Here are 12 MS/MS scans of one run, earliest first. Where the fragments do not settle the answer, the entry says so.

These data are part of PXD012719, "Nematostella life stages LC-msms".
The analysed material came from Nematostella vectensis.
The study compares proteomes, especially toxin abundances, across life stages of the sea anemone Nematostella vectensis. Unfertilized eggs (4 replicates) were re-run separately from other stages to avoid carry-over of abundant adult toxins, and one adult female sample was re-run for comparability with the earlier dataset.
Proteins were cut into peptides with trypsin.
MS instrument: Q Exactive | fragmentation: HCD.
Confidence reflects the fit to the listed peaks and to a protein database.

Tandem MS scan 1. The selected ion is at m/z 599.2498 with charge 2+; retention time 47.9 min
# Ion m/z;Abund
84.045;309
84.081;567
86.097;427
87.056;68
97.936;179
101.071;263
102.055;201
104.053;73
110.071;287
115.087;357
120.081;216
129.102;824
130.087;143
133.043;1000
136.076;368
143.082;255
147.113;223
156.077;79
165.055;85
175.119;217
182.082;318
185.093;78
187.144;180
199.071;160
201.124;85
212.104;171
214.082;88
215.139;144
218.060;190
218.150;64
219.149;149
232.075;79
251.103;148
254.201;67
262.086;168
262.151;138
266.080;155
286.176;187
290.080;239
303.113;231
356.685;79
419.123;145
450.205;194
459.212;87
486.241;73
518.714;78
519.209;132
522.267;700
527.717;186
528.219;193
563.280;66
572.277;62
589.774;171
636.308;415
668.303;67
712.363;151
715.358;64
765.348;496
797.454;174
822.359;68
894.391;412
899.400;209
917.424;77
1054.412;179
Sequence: AAC[+57.0215]EENPYSR isolated at M+1 [90%]
Formula: C48H73N15O19S; Intensity explained: 45%; Organism: Nematostella vectensis
Peak assignments: 84.045 = immonium E-H2O, 87.056 = immonium N, 102.055 = immonium E, 115.087 = a(2), 133.043 = immonium C(cam), 136.076 = immonium Y, 143.082 = b(2), 175.119 = y(1), 262.151 = y(2), 303.113 = b(3), 419.123 = int. C[+57.0215]EE, 518.714 = y(8)-H2O²⁺, 519.209 = y(8)-NH3²⁺, 522.267 = y(4), 527.717 = y(8)²⁺, 528.219 = y(8)²⁺ 13C, 636.308 = y(5), 765.348 = y(6), 894.391 = y(7), 1054.412 = y(8)

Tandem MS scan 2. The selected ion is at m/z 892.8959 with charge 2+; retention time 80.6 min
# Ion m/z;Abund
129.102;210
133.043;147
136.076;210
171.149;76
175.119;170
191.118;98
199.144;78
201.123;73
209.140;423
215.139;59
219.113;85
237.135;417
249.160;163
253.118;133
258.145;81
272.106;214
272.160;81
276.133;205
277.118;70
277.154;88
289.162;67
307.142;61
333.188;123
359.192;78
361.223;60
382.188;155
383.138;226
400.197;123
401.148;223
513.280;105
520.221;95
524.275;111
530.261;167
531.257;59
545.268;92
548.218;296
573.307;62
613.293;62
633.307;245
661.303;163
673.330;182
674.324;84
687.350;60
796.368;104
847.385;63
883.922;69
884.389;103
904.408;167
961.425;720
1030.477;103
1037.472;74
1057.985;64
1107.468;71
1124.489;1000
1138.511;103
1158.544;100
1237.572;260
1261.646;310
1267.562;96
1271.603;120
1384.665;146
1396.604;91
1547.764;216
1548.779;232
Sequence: C[+39.9949]KEFIYGGC[+57.0215]NGNLNR [75%] / anything else [25%]
Peak assignments: 133.043 = immonium C(cam), 136.076 = immonium Y, 175.119 = y(1), 249.160 = int. IY-CO, 258.145 = int. KE, 272.106 = b(2), 277.118 = int. EF, 277.154 = int. IY, 289.162 = y(2), 383.138 = b(3)-H2O, 401.148 = b(3), 520.221 = a(4), 548.218 = b(4), 573.307 = y(5), 633.307 = a(5), 661.303 = b(5), 687.350 = y(6), 847.385 = y(7), 884.389 = precursor-NH3²⁺, 904.408 = y(8), 961.425 = y(9), 1107.468 = y(10)-NH3, 1124.489 = y(10), 1237.572 = y(11)

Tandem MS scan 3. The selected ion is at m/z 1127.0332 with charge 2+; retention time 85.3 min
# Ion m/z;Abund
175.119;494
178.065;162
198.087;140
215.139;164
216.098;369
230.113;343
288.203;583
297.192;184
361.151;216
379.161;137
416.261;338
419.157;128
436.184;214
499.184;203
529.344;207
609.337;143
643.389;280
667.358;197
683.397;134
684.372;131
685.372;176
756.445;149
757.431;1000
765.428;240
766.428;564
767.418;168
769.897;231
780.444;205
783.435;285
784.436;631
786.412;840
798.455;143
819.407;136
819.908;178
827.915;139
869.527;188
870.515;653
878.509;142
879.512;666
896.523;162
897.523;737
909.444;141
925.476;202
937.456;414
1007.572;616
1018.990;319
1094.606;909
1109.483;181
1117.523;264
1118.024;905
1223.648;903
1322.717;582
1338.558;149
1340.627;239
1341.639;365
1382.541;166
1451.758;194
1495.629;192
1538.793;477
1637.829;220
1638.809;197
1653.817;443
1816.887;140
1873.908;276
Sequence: NTYGYDSEVESHINNLQIR isolated at M+1 [99%]
Formula: C96H146N28O35; Intensity explained: 57%; Organism: Nematostella vectensis
Peak assignments: 175.119 = y(1), 198.087 = b(2)-H2O, 216.098 = b(2), 288.203 = y(2), 361.151 = b(3)-H2O, 379.161 = b(3), 416.261 = y(3), 419.157 = b(4)-NH3, 436.184 = b(4), 499.184 = int. YGYD, 529.344 = y(4), 643.389 = y(5), 757.431 = y(6), 769.897 = y(13)²⁺, 870.515 = y(7), 937.456 = y(16)²⁺, 1007.572 = y(8), 1018.990 = y(17)²⁺, 1094.606 = y(9), 1117.523 = precursor-H2O²⁺, 1118.024 = precursor-NH3²⁺, 1223.648 = y(10), 1322.717 = y(11), 1382.541 = b(12), 1451.758 = y(12), 1495.629 = b(13), 1538.793 = y(13), 1653.817 = y(14), 1816.887 = y(15), 1873.908 = y(16)

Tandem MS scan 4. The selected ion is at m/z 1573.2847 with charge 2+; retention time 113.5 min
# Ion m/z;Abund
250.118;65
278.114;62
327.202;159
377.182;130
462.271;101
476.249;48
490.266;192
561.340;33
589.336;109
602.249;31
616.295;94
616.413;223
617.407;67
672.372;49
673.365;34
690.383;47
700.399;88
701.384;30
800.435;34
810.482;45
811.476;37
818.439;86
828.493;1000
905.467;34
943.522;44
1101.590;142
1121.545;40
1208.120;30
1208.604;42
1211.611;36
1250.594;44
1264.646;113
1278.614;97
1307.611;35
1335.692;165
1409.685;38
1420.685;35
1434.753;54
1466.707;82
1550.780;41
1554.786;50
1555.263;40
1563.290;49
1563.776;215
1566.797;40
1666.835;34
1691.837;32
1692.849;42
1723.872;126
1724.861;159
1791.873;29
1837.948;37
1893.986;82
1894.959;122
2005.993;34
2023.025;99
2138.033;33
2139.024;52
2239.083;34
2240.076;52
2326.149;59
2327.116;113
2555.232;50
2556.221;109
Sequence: IVNYVTQSTDEGLGTMVAYGTDPDRLSLK isolated at M+2 [99%]
Formula: C136H219N35O48S; Intensity explained: 79%; Organism: Nematostella vectensis
Peak assignments: 250.118 = int. NY-CO, 278.114 = int. NY, 327.202 = b(3), 377.182 = int. VNY, 462.271 = a(4), 476.249 = int. VNYV, 490.266 = b(4), 561.340 = a(5), 589.336 = b(5), 616.413 = y(5), 672.372 = b(6)-H2O, 673.365 = b(6)-NH3, 690.383 = b(6), 800.435 = b(7)-H2O, 810.482 = y(7)-H2O, 811.476 = y(7)-NH3, 818.439 = b(7), 828.493 = y(7), 905.467 = b(8), 943.522 = y(8), 1101.590 = y(10), 1121.545 = b(10), 1250.594 = b(11), 1264.646 = y(11), 1307.611 = b(12), 1335.692 = y(12), 1420.685 = b(13), 1434.753 = y(13), 1563.290 = precursor-H2O²⁺, 1563.776 = precursor-NH3²⁺, 1666.835 = y(15), 1723.872 = y(16), 1724.861 = y(16) 13C, 1791.873 = b(17)-NH3, 1893.986 = y(18), 2005.993 = y(19)-NH3, 2023.025 = y(19), 2138.033 = y(20), 2139.024 = y(20) 13C, 2239.083 = y(21), 2240.076 = y(21) 13C, 2326.149 = y(22), 2555.232 = y(24), 2556.221 = y(24) 13C

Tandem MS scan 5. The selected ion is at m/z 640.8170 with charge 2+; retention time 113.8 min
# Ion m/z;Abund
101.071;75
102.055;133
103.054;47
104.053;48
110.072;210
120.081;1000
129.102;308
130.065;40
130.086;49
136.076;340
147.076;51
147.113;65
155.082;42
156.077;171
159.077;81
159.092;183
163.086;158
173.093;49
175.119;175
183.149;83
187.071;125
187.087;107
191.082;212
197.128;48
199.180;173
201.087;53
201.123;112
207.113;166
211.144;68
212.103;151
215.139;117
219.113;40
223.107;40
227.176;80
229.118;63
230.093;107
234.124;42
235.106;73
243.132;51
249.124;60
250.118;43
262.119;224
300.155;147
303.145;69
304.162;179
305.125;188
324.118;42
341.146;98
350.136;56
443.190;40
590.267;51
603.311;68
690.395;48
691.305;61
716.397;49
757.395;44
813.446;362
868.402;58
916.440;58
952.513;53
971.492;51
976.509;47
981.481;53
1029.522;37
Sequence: [+43.0058]-FNYPIIADER [85%] / anything else [15%]
Formula: C58H85N15O18; Intensity explained: 42%; Organism: Nematostella vectensis
Peak assignments: 102.055 = immonium E, 120.081 = immonium F, 136.076 = immonium Y, 163.086 = a(1), 175.119 = y(1), 191.082 = b(1), 300.155 = int. IAD, 304.162 = y(2), 305.125 = b(2), 603.311 = y(5), 716.397 = y(6), 813.446 = y(7), 976.509 = y(8)

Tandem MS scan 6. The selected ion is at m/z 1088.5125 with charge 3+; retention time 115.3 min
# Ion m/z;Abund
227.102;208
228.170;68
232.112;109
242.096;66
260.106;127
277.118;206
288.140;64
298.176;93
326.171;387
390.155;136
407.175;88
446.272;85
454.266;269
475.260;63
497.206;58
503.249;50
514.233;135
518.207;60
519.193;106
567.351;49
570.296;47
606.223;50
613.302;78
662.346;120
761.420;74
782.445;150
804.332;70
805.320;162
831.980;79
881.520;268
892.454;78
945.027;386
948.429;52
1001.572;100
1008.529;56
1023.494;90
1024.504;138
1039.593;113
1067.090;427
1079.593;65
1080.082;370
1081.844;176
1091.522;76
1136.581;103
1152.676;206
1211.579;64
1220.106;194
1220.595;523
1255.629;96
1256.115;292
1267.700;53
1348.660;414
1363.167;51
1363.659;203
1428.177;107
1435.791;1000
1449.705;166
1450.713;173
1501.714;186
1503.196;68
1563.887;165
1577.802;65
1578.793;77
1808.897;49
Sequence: QMFESQAP[+15.9949]YEVETEKTPDLMMVSEGLTR isolated at M+1 [90%]
Formula: C139H220N34O50S3; Intensity explained: 29%; Organism: Nematostella vectensis
Peak assignments: 232.112 = a(2), 242.096 = b(2)-H2O, 260.106 = b(2), 326.171 = int. PDL, 407.175 = b(3), 446.272 = y(4), 503.249 = y(9)-H2O²⁺, 518.207 = b(4)-H2O, 519.193 = b(4)-NH3, 606.223 = b(5)-NH3, 662.346 = y(6), 761.420 = y(7), 804.332 = b(7)-H2O, 805.320 = b(7)-NH3, 892.454 = y(8), 1023.494 = y(9), 1024.504 = y(9) 13C, 1136.581 = y(10), 1348.660 = y(12), 1449.705 = y(13), 1450.713 = y(13) 13C, 1577.802 = y(14), 1578.793 = y(14) 13C

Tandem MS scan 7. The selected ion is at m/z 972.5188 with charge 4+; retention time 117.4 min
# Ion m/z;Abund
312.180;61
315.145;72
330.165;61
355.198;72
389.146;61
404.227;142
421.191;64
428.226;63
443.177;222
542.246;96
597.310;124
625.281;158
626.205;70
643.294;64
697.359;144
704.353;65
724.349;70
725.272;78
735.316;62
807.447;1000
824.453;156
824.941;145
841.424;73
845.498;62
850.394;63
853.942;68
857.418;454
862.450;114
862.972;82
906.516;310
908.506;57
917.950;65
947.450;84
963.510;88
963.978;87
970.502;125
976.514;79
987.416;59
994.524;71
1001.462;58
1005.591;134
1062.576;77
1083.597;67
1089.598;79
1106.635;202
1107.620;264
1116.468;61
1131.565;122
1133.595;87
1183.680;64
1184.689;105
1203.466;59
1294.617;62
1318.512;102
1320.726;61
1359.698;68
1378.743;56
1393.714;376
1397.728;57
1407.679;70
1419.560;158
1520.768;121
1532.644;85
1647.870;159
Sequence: SELEQFNVALPKKPVLDQSIPTEDVTVVPIGVEHR isolated at M+3 [70%] / SELEQFNVALPKKPVLDQ[+0.9840]SIPTEDVTVVPIGVEHR isolated at M+2 [15%] / anything else [15%]
Organism: Nematostella vectensis
Peak assignments for the leading candidate: 312.180 = y(2), 330.165 = b(3), 404.227 = y(7)²⁺, 443.177 = int. PTED, 542.246 = int. PTEDV, 597.310 = y(5), 643.294 = int. PTEDVT, 807.447 = y(7), 906.516 = y(8), 947.450 = b(8), 1001.462 = b(9)-NH3, 1005.591 = y(9), 1062.576 = b(19)²⁺, 1089.598 = y(10)-NH3, 1106.635 = y(10), 1131.565 = b(10), 1320.726 = y(12), 1647.870 = y(15)

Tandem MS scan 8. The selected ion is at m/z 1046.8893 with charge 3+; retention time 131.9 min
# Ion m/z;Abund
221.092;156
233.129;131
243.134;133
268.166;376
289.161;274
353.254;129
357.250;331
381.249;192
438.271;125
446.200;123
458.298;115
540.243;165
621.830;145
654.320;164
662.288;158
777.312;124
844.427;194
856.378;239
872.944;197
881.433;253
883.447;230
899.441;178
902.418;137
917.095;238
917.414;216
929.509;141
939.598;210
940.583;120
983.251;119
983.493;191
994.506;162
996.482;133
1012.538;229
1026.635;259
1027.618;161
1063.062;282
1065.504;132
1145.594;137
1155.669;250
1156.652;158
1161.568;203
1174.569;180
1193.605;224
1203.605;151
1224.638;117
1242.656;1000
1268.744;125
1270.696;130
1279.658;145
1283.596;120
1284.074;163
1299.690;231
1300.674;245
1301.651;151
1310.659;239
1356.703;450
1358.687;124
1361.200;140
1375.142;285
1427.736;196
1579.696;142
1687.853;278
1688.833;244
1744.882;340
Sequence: SLDANGIEVIPVAIGPYANPSELEQTTPLK isolated at M+2 [90%]
Formula: C140H226N34O47; Intensity explained: 43%; Organism: Nematostella vectensis
Peak assignments: 268.166 = int. PVA, 357.250 = y(3), 381.249 = int. IPVA, 438.271 = int. PVAIG, 446.200 = int. PYAN, 458.298 = y(4), 540.243 = b(6)-H2O, 621.830 = y(11)²⁺, 844.427 = y(15)²⁺, 872.944 = y(16)²⁺, 881.433 = b(9)-H2O, 899.441 = b(9), 994.506 = b(10)-H2O, 1012.538 = b(10), 1063.062 = y(20)²⁺, 1145.594 = y(10), 1224.638 = y(11)-H2O, 1242.656 = y(11), 1356.703 = y(12), 1427.736 = y(13), 1687.853 = y(15), 1744.882 = y(16)

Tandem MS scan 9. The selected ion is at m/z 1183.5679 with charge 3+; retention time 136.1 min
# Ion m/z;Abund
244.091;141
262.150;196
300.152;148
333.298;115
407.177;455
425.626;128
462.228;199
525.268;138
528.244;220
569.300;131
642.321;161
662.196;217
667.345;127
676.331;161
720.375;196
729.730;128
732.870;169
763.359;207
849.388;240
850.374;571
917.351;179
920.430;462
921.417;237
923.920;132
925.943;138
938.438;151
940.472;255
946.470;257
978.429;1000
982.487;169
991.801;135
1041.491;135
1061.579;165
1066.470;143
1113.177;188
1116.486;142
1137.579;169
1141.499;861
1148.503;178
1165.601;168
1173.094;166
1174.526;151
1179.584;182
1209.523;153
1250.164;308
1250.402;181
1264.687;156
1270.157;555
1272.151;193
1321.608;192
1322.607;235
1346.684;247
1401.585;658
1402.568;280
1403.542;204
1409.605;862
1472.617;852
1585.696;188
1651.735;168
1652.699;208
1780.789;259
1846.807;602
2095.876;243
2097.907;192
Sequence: LLGVHM[+15.9949]IC[+57.0215]PGAGELINEAALAMEYGASC[+57.0215]EDIAR isolated at M+1 [75%] / LLGVHM[+15.9949]IC[+57.0215]PGAGELIN[+0.9840]EAALAMEYGASC[+57.0215]EDIAR [10%]
Organism: Nematostella vectensis
Peak assignments for the leading candidate: 525.268 = int. PGAGEL, 676.331 = b(13)²⁺, 732.870 = b(14)²⁺, 850.374 = y(7), 921.417 = y(8), 940.472 = b(8), 946.470 = b(18)²⁺, 978.429 = y(9), 1141.499 = y(10), 1165.601 = b(11), 1401.585 = y(12), 1472.617 = y(13), 1585.696 = y(14), 1651.735 = b(31)²⁺

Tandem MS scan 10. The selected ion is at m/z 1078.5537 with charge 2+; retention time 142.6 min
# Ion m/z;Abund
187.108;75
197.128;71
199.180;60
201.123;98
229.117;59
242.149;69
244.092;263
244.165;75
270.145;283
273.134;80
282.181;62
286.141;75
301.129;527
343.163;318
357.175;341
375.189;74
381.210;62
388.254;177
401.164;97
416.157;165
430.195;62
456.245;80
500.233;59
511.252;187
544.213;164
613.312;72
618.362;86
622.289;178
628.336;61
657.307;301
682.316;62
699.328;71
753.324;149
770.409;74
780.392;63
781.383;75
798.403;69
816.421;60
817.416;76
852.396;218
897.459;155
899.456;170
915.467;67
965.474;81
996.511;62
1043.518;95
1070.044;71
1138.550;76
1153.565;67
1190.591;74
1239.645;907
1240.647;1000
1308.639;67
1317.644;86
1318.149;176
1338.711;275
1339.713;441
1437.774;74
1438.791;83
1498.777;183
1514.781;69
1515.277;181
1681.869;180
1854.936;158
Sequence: YHDQLSTNALIELFESFK isolated at M+1 [90%]
Formula: C99H147N23O31; Intensity explained: 19%; Organism: Nematostella vectensis
Peak assignments: 273.134 = a(2), 301.129 = b(2), 381.210 = y(3), 416.157 = b(3), 544.213 = b(4), 657.307 = b(5), 770.409 = y(6), 899.456 = y(7), 996.511 = y(17)²⁺, 1498.777 = b(13), 1854.936 = y(16)

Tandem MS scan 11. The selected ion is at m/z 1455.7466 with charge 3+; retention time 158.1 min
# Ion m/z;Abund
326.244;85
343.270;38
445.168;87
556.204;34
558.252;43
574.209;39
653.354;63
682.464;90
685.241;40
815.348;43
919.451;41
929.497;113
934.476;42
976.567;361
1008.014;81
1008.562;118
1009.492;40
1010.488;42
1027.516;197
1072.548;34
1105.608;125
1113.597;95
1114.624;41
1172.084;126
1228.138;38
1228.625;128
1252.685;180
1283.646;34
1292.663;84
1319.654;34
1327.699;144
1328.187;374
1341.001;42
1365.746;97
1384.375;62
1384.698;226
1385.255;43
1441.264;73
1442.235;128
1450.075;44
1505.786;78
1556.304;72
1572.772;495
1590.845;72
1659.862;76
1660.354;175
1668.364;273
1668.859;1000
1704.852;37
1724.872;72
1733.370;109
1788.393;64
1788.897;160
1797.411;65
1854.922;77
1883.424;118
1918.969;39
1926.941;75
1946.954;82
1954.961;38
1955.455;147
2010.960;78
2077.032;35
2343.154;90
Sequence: VILQGSGDQEPQTELIAQLAQEFYN[+0.9840]SHLFEPLLNNLHR isolated at M+2 [90%]
Formula: C195H300N52O62; Intensity explained: 69%; Organism: Nematostella vectensis
Peak assignments: 326.244 = b(3), 653.354 = y(5), 934.476 = y(15)²⁺, 976.567 = y(8), 1008.014 = y(16)²⁺, 1009.492 = b(10)-H2O, 1010.488 = b(10)-NH3, 1027.516 = b(10), 1072.548 = y(17)²⁺, 1105.608 = y(9), 1172.084 = y(19)²⁺, 1228.625 = y(20)²⁺, 1252.685 = y(10), 1283.646 = y(21)-H2O²⁺, 1292.663 = y(21)²⁺, 1319.654 = y(22)-NH3²⁺, 1328.187 = y(22)²⁺, 1365.746 = y(11), 1384.698 = y(23)²⁺, 1441.264 = y(24)²⁺, 1505.786 = y(25)²⁺, 1556.304 = y(26)²⁺, 1659.862 = y(28)-H2O²⁺, 1660.354 = y(28)-NH3²⁺, 1668.859 = y(28)²⁺, 1704.852 = y(14), 1724.872 = y(29)-NH3²⁺, 1733.370 = y(29)²⁺, 1788.393 = y(30)-H2O²⁺, 1788.897 = y(30)-NH3²⁺, 1797.411 = y(30)²⁺, 1854.922 = y(31)²⁺, 1883.424 = y(32)²⁺, 1926.941 = y(33)²⁺, 1946.954 = y(34)-NH3²⁺, 1955.455 = y(34)²⁺, 2010.960 = y(35)-NH3²⁺, 2343.154 = y(19)

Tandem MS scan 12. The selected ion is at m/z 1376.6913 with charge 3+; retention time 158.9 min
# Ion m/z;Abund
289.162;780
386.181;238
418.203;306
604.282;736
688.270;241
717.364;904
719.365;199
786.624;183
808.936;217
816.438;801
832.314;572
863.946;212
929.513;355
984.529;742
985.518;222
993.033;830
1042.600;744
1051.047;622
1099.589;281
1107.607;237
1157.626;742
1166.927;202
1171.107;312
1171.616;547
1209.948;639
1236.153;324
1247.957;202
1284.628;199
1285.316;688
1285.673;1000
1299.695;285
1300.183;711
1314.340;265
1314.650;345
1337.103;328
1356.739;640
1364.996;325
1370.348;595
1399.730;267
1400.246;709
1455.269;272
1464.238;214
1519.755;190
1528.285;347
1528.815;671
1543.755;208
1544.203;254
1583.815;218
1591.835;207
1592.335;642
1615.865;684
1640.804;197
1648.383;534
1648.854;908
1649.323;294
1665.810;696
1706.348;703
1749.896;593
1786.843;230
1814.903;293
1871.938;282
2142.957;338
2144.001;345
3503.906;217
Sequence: WAQDESDLQQQSLKEQ[+0.9840]LDQLQSGWKDLLVLWENR [40%] / WAQDESDLQQQ[+0.9840]SLKEQLDQLQSGWKDLLVLWENR [15%] / WAQDESDLQQ[+0.9840]QSLKEQLDQLQSGWKDLLVLWENR [10%] / WAQDESDLQQQSLKEQLDQ[+0.9840]LQSGWKDLLVLWENR [5%] / anything else [30%]
Peak assignments for the leading candidate: 289.162 = y(2), 386.181 = b(3), 418.203 = y(3), 604.282 = y(4), 717.364 = y(5), 816.438 = y(6), 832.314 = b(7), 863.946 = y(14)-NH3²⁺, 929.513 = y(7), 984.529 = y(16)-NH3²⁺, 993.033 = y(16)²⁺, 1042.600 = y(8), 1157.626 = y(9), 1171.616 = y(19)²⁺, 1236.153 = y(20)²⁺, 1300.183 = y(21)²⁺, 1314.650 = y(33)³⁺, 1356.739 = y(22)²⁺, 1400.246 = y(23)²⁺, 1455.269 = y(24)-H2O²⁺, 1464.238 = y(24)²⁺, 1519.755 = y(25)-NH3²⁺, 1528.285 = y(25)²⁺, 1528.815 = y(12), 1583.815 = y(26)-NH3²⁺, 1592.335 = y(26)²⁺, 1615.865 = y(13), 1648.854 = y(27)²⁺, 1706.348 = b(29)²⁺, 1749.896 = y(29)²⁺, 1786.843 = b(15), 1871.938 = y(31)²⁺, 2144.001 = b(18)